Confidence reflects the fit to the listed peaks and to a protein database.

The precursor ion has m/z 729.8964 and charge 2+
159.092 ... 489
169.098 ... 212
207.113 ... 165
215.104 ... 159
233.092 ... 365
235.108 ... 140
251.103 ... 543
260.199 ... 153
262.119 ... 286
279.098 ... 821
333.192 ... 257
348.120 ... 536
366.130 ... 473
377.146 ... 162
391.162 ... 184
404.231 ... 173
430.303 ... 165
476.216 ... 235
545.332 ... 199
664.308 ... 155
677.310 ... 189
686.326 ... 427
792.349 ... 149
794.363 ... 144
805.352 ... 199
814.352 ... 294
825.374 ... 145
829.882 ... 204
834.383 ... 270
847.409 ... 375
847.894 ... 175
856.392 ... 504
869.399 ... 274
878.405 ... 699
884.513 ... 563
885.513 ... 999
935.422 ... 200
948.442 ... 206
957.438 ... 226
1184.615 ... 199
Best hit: VDFNVPIEN[Deamidated]GIIK
Confidence: fairly high, 90%
Competing matches: none
Molecular formula: C67H107N15O21; Monoisotopic mass: 1457.7766 Da; Error: +1.1 ppm; Explained intensity: 12%; Bonds covered: 6 of 12
Interpreted peaks:
  260.199 y2
  430.303 y4
  545.332 y5
  884.513 y8
  215.104 b2
  476.216 b4

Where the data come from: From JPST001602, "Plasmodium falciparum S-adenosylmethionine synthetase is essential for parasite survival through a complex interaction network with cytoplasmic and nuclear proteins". Sample conditions: organism: Plasmodium falciparum; strain: NF54; extract: streptavidin pull-down of biotinylated proteins; method: nanoLC-MS/MS Orbitrap Exploris 480 DDA positive mode. Protease for the digest: trypsin. Fragmentation | HCD.